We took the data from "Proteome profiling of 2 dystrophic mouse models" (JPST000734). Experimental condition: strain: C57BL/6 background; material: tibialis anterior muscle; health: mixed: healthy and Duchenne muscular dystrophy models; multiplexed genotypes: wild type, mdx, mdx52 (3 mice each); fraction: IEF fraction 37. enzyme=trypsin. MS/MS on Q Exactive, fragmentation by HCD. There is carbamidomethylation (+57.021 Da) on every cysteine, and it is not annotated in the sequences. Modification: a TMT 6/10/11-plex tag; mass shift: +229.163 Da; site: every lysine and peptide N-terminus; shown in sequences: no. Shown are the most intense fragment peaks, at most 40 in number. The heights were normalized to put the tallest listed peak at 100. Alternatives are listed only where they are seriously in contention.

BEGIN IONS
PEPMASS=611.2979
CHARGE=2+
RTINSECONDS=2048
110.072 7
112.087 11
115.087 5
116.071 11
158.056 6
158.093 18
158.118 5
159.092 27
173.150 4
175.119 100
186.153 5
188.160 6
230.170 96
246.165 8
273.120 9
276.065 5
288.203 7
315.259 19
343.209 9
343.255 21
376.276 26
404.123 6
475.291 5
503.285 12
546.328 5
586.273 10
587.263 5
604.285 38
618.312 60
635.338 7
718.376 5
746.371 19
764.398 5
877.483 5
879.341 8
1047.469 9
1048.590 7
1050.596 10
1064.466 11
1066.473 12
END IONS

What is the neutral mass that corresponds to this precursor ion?
A neutral mass of 1220.581 Da follows from (m/z − 1.00728) × 2.

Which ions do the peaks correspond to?
175.12: y_1
604.29: y_4
879.34: y_6
343.26: b_1
503.29: b_2
618.31: b_3
746.37: b_4
1047.47: b_6
158.09: y_1-NH3
273.12: y_2-NH3
586.27: y_4-H2O
587.26: y_4-NH3
315.26: a_1
475.29: a_2
718.38: a_4
276.07: internal-CD
404.12: internal-CDQ
112.09: imm R-NH3
159.09: imm W
230.17: tag ion

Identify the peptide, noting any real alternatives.
ICDQWDR, probability 0.98

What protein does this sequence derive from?
Alpha-actinin-2 (Actn2, Q9JI91), residues 486 to 492.

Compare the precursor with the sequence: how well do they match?
m/z calculated: 611.2978. Resulting error: +0.1 ppm.